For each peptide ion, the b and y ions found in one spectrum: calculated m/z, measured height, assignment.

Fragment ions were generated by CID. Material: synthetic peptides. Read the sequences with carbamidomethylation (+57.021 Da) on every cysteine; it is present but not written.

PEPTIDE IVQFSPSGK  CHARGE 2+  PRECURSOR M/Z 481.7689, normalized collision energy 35
213.160 -- 27 (b2)
291.166 -- 1 (y3)
341.218 -- 25 (b3)
375.693 -- 45 (y7^2)
388.219 -- 15 (y4)
425.227 -- 8 (y8^2)
475.251 -- 12 (y5)
488.287 -- 2 (b4)
575.319 -- 7 (b5)
622.320 -- 55 (y6)
750.378 -- 100 (y7)
849.446 -- 4 (y8)

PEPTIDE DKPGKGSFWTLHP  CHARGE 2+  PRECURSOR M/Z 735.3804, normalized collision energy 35
244.129 -- 2 (b2)
253.130 -- 2 (y2)
526.298 -- 4 (b5)
536.782 -- 1 (y9^2)
565.293 -- 3 (y10^2)
583.320 -- 2 (b6)
609.319 -- 2 (b11^2)
613.819 -- 33 (y11^2)
653.341 -- 3 (y5)
670.352 -- 6 (b7)
677.849 -- 100 (b12^2)
887.441 -- 3 (y7)
944.462 -- 8 (y8)
1003.500 -- 2 (b9)
1104.547 -- 1 (b10)
1129.579 -- 2 (y10)
1217.631 -- 8 (b11)
1226.632 -- 8 (y11)
1354.727 -- 1 (y12)

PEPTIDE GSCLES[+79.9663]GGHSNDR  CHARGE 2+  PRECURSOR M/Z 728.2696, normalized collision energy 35
290.146 -- 11 (y2)
305.091 -- 37 (b3)
343.154 -- 2 (y6^2)
404.189 -- 75 (y3)
418.175 -- 29 (b4)
455.164 -- 3 (y8^2)
483.163 -- 6 (b9^2)
491.221 -- 100 (y4)
519.685 -- 12 (y9^2)
526.679 -- 6 (b10^2)
547.218 -- 13 (b5)
576.227 -- 12 (y10^2)
583.700 -- 6 (b11^2)
628.280 -- 64 (y5)
641.214 -- 14 (b12^2)
656.243 -- 56 (y11^2)
685.301 -- 47 (y6)
699.759 -- 26 (y12^2)
714.216 -- 1 (b6)
742.323 -- 100 (y7)
771.238 -- 3 (b7)
828.259 -- 1 (b8)
909.321 -- 72 (y8)
965.318 -- 28 (b9)
1038.364 -- 21 (y9)
1052.350 -- 22 (b10)
1151.448 -- 11 (y10)
1166.393 -- 11 (b11)
1281.420 -- 40 (b12)
1311.478 -- 2 (y11)

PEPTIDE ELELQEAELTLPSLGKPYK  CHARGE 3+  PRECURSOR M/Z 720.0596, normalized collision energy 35
243.134 -- 3 (b2)
353.218 -- 2 (y6^2)
372.177 -- 2 (b3)
445.261 -- 5 (y8^2)
501.803 -- 4 (y9^2)
552.327 -- 4 (y10^2)
608.869 -- 7 (y11^2)
673.390 -- 11 (y12^2)
708.909 -- 37 (y13^2)
773.430 -- 86 (y14^2)
837.459 -- 100 (y15^2)
876.475 -- 4 (b16^2)
889.514 -- 3 (y8)
894.001 -- 41 (y16^2)
958.522 -- 27 (y17^2)

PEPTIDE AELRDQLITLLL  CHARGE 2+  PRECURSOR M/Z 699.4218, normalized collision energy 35
245.186 -- 6 (y2)
358.270 -- 1 (y3)
459.318 -- 8 (y4)
470.272 -- 4 (b4)
520.790 -- 8 (b9^2)
542.840 -- 1 (y9^2)
572.402 -- 3 (y5)
577.332 -- 58 (b10^2)
585.299 -- 3 (b5)
599.382 -- 3 (y10^2)
633.874 -- 100 (b11^2)
663.903 -- 2 (y11^2)
685.486 -- 5 (y6)
713.358 -- 3 (b6)
813.544 -- 1 (y7)
826.442 -- 8 (b7)
928.571 -- 2 (y8)
939.526 -- 21 (b8)
1040.573 -- 8 (b9)
1153.658 -- 20 (b10)

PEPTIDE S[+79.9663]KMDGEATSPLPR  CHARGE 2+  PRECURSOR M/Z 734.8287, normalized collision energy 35
272.172 -- 42 (y2)
296.101 -- 3 (b2)
385.256 -- 6 (y3)
427.141 -- 13 (b3)
435.738 -- 1 (y8^2)
450.662 -- 3 (b8^2)
464.248 -- 2 (y9^2)
482.309 -- 59 (y4)
494.178 -- 2 (b9^2)
542.168 -- 30 (b4)
542.704 -- 4 (b10^2)
569.341 -- 87 (y5)
587.282 -- 9 (y11^2)
599.190 -- 4 (b5)
647.773 -- 13 (b12^2)
651.330 -- 53 (y12^2)
670.388 -- 77 (y6)
741.425 -- 82 (y7)
799.269 -- 4 (b7)
870.468 -- 14 (y8)
900.317 -- 10 (b8)
927.489 -- 94 (y9)
987.349 -- 12 (b9)
1042.516 -- 100 (y10)
1084.402 -- 3 (b10)
1173.557 -- 87 (y11)
1197.486 -- 33 (b11)
1294.538 -- 3 (b12)

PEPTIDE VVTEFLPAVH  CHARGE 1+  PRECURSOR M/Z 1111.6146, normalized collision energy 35
423.235 -- 100 (y4)
429.234 -- 5 (b4)
536.319 -- 14 (y5)
576.303 -- 12 (b5)
683.388 -- 15 (y6)
689.387 -- 50 (b6)
786.440 -- 3 (b7)
812.430 -- 6 (y7)
857.477 -- 40 (b8)
913.478 -- 21 (y8)
956.545 -- 76 (b9)

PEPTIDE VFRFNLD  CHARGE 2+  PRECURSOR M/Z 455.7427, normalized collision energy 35
134.045 -- 8 (y1)
247.129 -- 26 (y2)
332.682 -- 4 (b5^2)
361.172 -- 1 (y3)
389.224 -- 100 (b6^2)
403.245 -- 15 (b3)
508.240 -- 8 (y4)
550.314 -- 6 (b4)
664.341 -- 73 (y5)
777.441 -- 41 (b6)
811.410 -- 6 (y6)

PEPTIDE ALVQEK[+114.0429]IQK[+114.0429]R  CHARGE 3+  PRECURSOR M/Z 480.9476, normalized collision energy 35
185.128 -- 8 (b2)
284.197 -- 3 (b3)
329.703 -- 2 (y4^2)
392.222 -- 1 (b6^2)
417.257 -- 2 (y2)
450.772 -- 3 (y5^2)
515.294 -- 6 (y6^2)
541.298 -- 1 (b5)
545.315 -- 6 (y3)
579.323 -- 15 (y7^2)
628.857 -- 100 (y8^2)
658.399 -- 1 (y4)
685.399 -- 3 (y9^2)